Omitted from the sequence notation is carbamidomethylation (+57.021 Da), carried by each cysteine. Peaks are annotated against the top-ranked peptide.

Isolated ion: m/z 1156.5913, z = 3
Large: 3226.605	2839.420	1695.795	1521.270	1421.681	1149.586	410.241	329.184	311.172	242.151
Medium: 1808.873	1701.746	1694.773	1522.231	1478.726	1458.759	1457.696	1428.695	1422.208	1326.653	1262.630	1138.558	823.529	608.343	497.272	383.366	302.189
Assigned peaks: 608.343 is y5, 1428.695 is y12, 1694.773 is y14, 1326.653 is y22(2+), 3226.605 is y28, 242.151 is b2, 329.184 is b3, 311.172 is b3-18, 410.241 is b4-18, 497.272 is b5-18, 1422.208 is b25-17(2+)
Proposed sequence: IQSVSLSTLQDDIFILHEDQYDSVLQSVFK, weak, 60%; or other, weak, 40%
Precursor neutral mass: 3466.752 Da

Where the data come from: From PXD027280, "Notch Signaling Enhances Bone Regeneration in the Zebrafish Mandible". The biological source of the sample is Danio rerio. Sample details: material: regenerating mandible tissue. Cleaved with trypsin. What were the spectra measured on? Q Exactive HF. Fragment peaks have been charge-reduced to 1+ wherever their charge could be determined.